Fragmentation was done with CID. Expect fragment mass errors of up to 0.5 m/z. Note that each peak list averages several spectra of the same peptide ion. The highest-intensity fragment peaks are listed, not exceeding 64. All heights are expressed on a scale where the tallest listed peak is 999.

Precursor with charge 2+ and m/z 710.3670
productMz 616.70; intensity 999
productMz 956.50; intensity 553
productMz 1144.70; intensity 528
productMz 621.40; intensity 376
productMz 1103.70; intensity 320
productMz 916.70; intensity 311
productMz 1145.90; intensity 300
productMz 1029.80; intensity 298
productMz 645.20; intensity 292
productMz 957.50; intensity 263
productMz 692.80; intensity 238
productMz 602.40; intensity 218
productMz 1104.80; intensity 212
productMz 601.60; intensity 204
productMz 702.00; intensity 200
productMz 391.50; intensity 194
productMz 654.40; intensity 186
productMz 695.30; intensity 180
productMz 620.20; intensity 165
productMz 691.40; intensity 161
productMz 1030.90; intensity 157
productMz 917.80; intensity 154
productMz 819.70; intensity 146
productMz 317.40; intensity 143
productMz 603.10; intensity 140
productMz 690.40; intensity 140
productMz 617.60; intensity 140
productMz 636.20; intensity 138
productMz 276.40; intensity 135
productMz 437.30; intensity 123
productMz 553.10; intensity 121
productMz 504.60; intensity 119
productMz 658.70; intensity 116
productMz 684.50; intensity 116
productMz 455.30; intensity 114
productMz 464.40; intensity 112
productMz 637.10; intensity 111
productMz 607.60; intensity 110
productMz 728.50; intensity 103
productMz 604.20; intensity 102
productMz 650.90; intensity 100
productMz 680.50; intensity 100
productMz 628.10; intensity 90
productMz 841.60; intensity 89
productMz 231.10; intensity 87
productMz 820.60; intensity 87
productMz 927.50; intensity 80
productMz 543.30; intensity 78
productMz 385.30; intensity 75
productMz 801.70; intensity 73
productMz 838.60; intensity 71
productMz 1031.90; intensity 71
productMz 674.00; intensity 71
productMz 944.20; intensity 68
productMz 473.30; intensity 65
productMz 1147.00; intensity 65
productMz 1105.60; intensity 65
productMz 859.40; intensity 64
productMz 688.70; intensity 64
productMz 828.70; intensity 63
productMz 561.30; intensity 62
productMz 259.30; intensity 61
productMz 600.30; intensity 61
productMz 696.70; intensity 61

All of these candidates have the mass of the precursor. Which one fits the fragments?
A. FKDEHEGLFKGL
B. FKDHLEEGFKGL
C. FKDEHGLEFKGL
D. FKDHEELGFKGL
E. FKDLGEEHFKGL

Selected: E, FKDLGEEHFKGL.

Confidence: 99%
Peak labels:
616.70  b10++
956.50  b8
1144.70  y10
1103.70  b9
916.70  y8
1029.80  y9
645.20  b11++
957.50  b8 isotope
1104.80  b9 isotope
601.60  y5
391.50  b3
1030.90  y9 isotope
917.80  y8 isotope
819.70  b7
317.40  y3
276.40  b2
504.60  b4
464.40  y4
841.60  y7-H2O
820.60  b7 isotope
801.70  b7-H2O
259.30  b2-NH3